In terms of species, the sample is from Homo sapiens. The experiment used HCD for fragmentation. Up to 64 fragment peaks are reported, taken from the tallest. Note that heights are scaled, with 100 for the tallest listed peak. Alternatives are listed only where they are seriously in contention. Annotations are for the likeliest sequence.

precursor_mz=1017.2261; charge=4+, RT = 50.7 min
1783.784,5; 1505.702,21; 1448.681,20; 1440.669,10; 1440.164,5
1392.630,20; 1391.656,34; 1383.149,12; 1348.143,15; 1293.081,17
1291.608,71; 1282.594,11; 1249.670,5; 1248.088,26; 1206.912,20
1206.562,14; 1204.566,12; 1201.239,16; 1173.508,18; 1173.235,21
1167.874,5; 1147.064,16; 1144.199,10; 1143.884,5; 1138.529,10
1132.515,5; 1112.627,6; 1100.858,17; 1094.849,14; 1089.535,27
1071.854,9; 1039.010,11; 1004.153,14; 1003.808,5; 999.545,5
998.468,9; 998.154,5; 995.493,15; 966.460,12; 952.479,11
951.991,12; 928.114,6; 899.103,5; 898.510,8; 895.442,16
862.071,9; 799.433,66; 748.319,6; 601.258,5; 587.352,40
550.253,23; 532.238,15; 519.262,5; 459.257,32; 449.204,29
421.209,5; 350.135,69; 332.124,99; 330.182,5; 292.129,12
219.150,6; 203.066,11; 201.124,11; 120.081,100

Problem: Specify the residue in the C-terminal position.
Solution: Lysine (K)

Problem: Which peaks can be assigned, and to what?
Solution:
ion	m/z
y5	459.257
y6	587.352
y8	799.433
y9	898.510
y10	999.545
y11	1112.627
y12	1249.670
y17²⁺	895.442
y18²⁺	951.991
y19²⁺	995.493
y20²⁺	1039.010
y21²⁺	1089.535
y22²⁺	1147.064
y23²⁺	1204.566
y24²⁺	1248.088
y25²⁺	1291.608
y26²⁺	1348.143
y26³⁺	899.103
y27²⁺	1391.656
y27³⁺	928.114
y28²⁺	1448.681
y29³⁺	1003.808
y31³⁺	1071.854
y32³⁺	1100.858
y33³⁺	1143.884
y35³⁺	1206.562
b2	203.066
b3	350.135
b4	449.204
b5	550.253
y22-NH3²⁺	1138.529
y25-H2O²⁺	1282.594
y27-NH3²⁺	1383.149
y28-NH3²⁺	1440.164
b3-H2O	332.124
b5-H2O	532.238
b7-H2O	748.319
a4	421.209
internal VT	201.124
internal SGF	292.129
immonium F	120.081
y28-NH3²⁺+i	1440.669

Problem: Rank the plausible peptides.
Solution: N[Deamidated]SFVTSESGFLNSLSSDDTSSLSSNHDHLTVPDKPAGSK - 99%

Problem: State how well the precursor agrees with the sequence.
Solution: Error in ppm: +0.7 (calculated m/z 1017.2254).

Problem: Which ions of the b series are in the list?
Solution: b2, b3, b4 and b5.

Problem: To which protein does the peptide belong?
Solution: Interactor protein for cytohesin exchange factors 1 (IPCEF1, Q8WWN9), residues 260 to 298; the same sequence is also encoded elsewhere (other genes: 1).

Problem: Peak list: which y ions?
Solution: y5, y6, y8, y9, y10, y11, y12, y17, y18, y19, y20, y21, y22, y23, y24, y25, y26, y27, y28, y29, y31, y32, y33 and y35.